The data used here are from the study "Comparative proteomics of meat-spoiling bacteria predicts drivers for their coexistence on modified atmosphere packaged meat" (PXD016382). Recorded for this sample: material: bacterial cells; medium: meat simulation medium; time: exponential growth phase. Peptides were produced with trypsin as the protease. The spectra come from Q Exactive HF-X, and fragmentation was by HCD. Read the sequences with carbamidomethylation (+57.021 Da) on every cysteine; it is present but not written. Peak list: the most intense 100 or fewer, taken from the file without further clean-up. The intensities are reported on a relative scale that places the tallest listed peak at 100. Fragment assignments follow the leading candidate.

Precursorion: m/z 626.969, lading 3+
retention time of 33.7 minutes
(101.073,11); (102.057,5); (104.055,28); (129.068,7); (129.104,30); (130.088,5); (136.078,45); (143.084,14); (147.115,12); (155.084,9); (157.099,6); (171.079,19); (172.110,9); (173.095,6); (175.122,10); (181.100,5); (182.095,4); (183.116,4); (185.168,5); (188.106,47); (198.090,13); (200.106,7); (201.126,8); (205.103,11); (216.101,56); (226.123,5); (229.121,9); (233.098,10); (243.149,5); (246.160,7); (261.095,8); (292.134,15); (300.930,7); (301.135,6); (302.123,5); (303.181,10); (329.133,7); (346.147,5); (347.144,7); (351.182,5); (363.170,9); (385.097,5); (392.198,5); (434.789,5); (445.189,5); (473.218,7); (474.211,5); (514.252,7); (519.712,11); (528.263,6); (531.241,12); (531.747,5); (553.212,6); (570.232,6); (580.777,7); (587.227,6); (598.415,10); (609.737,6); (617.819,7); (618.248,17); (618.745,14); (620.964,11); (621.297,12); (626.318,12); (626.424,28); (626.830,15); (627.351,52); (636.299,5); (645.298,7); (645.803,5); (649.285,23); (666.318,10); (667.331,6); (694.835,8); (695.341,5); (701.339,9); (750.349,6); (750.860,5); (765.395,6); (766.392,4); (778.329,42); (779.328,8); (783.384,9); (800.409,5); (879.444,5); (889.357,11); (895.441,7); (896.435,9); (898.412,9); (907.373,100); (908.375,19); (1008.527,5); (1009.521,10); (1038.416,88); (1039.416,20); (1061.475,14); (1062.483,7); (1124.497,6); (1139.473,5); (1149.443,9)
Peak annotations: 101.073 (a1); 102.057 (imm. E); 129.104 (y1-H2O); 130.088 (y1-NH3); 136.078 (imm. Y); 147.115 (y1); 172.110 (a2); 182.095 (b2-H2O); 200.106 (b2); 346.147 (b3-NH3); 363.170 (b3); 392.198 (y7^2+); 473.218 (b4-H2O); 531.241 (y9^2+); 531.747 (y9^2+ isotope); 580.777 (y10^2+); 620.964 (precursor-H2O^3+); 621.297 (precursor-H2O^3+ isotope); 636.299 (y11-H2O^2+); 645.298 (y11^2+); 645.803 (y11^2+ isotope); 694.835 (y12^2+); 695.341 (y12^2+ isotope); 701.339 (b6-H2O); 750.349 (y13-NH3^2+); 783.384 (y7); 800.409 (b7-H2O); 898.412 (y8); 1061.475 (y9); 1062.483 (y9 isotope)
Rank 1: QAYQVEVYDGNHEAQK (confidence 99%)
Formula: C81H119N23O29; Monoisotopic mass: 1877.8544 Da; Share of listed intensity explained: 23%; Bonds covered: 9 of 15; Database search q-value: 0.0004; From protein: histidine kinase (CKN69_03190, A0A7Z8CZS7); Location: 558-573; Protein's organism: Carnobacterium divergens; Precursor neutral mass: 1877.885 Da; Residues whose order the peaks leave open: Q1-A2, G10-Q15